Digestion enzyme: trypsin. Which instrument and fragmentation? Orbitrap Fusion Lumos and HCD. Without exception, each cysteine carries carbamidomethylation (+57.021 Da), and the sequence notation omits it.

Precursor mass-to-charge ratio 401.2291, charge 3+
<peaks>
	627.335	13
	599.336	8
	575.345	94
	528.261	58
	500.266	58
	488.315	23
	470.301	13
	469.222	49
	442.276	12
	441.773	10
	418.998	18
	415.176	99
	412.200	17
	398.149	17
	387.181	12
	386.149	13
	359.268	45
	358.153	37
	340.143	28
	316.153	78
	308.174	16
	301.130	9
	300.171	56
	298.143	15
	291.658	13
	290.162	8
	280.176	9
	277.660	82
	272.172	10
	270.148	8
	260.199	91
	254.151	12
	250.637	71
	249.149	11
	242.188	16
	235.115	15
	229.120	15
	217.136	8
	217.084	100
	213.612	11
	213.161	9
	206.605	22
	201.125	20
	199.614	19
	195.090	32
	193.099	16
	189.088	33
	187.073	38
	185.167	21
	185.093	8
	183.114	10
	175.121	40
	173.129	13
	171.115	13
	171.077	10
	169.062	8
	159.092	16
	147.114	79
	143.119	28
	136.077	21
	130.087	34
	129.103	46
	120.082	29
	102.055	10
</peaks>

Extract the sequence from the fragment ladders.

Since the precursor at m/z 401.2291 has charge 3+, its neutral mass is 1200.665 Da.

y series read C-terminus first; origin at water plus a proton (19.018):
y1 147.114: +128.096 = K
y2 260.199: +113.085 = L/I
y3 359.268: +99.069 = V
y4 488.315: +129.047 = E
y5 575.345: +87.030 = S
From: last y ion; to: whole peptide (MH+); difference: 626.33 = unidentified residues

Starting from a proton (1.007), the b series reads from the N-terminus:
b(n) 358.153: +357.146 = unidentified residues
b(n) 415.176: +57.023 = G
b(n) 528.261: +113.085 = L/I
b(n) 627.335: +99.074 = V

Sequence with mass gaps: (357.146 Da)GLVSEVLK. I and L are not distinguished.

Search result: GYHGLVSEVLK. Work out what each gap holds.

357.146 Da is GYH, whose residues add up to 357.144.
The whole peptide comes to 1200.650 Da, against 1200.665 measured.

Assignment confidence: almost certain, 99%
Peak labels: 147.114 is y1 | 260.199 is y2 | 359.268 is y3 | 488.315 is y4 | 575.345 is y5 | 358.153 is b3 | 415.176 is b4 | 528.261 is b5 | 627.335 is b6 | 129.103 is y1-H2O | 130.087 is y1-NH3 | 242.188 is y2-H2O | 470.301 is y4-H2O | 340.143 is b3-H2O | 193.099 is a2 | 387.181 is a4 | 500.266 is a5 | 599.336 is a6 | 298.143 is int(VSE-H2O) | 308.174 is int(HGL) | 316.153 is int(VSE) | 102.055 is imm E | 136.077 is imm Y